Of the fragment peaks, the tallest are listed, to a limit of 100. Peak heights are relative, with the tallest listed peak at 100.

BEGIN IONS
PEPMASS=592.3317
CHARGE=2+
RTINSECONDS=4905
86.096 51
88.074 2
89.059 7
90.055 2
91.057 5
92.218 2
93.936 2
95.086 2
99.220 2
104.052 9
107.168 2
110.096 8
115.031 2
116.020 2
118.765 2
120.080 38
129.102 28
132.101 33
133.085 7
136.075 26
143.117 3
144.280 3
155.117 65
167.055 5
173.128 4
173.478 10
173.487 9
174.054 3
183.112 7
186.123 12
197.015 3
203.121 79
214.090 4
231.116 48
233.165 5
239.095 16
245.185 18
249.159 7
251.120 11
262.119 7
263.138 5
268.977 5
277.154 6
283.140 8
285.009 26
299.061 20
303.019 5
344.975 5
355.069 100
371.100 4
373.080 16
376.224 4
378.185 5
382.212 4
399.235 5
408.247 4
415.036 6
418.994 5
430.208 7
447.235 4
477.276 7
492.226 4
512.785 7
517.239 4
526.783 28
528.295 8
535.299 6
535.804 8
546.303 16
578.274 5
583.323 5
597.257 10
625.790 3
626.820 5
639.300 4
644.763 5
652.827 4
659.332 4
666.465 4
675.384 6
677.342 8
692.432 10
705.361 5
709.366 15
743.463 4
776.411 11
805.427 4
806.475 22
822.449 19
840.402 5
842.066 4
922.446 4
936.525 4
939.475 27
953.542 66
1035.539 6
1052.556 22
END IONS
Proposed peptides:
1) VMFNGKVYLL (confidence 0.99)
Chemical formula: C57H90N12O13S | Calculated monoisotopic mass: 1182.6471 Da | Error: +1.5 ppm | Share of listed intensity explained: 50% | Cleavages seen: 7 of 9 | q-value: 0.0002 | Protein match: Ligand-dependent nuclear receptor-interacting factor 1 (LRIF1, Q5T3J3) | Residues: 358-367
Fragment assignments: Imm-L/I = 86.096, Imm-M = 104.052, Imm-F = 120.080, y_1 = 132.101, Imm-Y = 136.075, internal-GK = 186.123, a_2 = 203.121, b_2 = 231.116, y_2 = 245.185, internal-YL-CO = 249.159, internal-FN = 262.119, internal-VY = 263.138, internal-YL = 277.154, internal-VYL = 376.224, b_3 = 378.185, internal-NGKV = 399.235, y_3 = 408.247, internal-FNGK = 447.235, y_8(2+) = 477.276, b_4 = 492.226, b_9(2+) = 526.783, precursor-H2O(2+) = 583.323, b_6-H2O = 659.332, b_6 = 677.342, y_6 = 692.432, b_7 = 776.411, y_7 = 806.475, b_8-NH3 = 922.446, b_8 = 939.475, y_8 = 953.542, b_9-NH3 = 1035.539, b_9 = 1052.556

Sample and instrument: The material is from Homo sapiens. Experimental condition: run type: fraction series; strain: SK-N-MC expressing HLA-A*02:01; material: cells; health: Ewing sarcoma; treatment: interferon gamma; dose: 100 IU/mL; time: 24 h; extract: HLA class I peptides (bb7.2 immunoprecipitation); fraction: 2. The spectra come from peptides that were not subjected to protease digestion. Instrument = Orbitrap Fusion; fragmentation = HCD.